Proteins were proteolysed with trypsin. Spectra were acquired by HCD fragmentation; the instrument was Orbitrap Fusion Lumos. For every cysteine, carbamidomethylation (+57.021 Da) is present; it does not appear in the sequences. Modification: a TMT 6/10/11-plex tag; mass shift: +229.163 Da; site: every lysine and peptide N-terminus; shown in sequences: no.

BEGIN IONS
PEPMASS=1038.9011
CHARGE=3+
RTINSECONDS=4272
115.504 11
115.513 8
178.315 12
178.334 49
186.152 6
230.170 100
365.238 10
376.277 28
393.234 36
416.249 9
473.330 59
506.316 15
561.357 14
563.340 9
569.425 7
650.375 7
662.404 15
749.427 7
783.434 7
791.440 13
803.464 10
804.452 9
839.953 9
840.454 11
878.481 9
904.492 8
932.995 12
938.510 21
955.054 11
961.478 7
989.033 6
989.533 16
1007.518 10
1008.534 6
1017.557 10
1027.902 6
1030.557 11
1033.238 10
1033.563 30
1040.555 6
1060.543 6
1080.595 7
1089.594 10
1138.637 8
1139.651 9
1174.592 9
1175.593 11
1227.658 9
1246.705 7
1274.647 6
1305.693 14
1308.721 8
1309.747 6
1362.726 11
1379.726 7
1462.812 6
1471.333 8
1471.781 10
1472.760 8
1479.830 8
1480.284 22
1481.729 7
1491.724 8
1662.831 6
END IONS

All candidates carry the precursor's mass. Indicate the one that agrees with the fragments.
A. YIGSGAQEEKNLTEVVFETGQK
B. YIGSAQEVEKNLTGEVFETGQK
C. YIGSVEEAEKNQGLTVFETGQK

The answer is C. Matches among the b and y ions: 10 for A, 10 for B and 16 for C.

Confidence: very high
Annotated peaks: 376.277 (y1) | 561.357 (y3) | 662.404 (y4) | 791.440 (y5) | 938.510 (y6) | 1138.637 (y8) | 1308.721 (y10) | 393.234 (b1) | 506.316 (b2) | 563.340 (b3) | 650.375 (b4) | 749.427 (b5) | 878.481 (b6) | 1007.518 (b7) | 839.953 (b11++) | 989.033 (b14++) | 989.533 (b7-H2O) | 1060.543 (b8-H2O) | 1030.557 (b15-H2O++) | 1080.595 (b16-NH3++) | 365.238 (a1) | 1033.238 (prec-NH3+++) | 230.170 (whole tag) | 840.454 (b11++ M+1)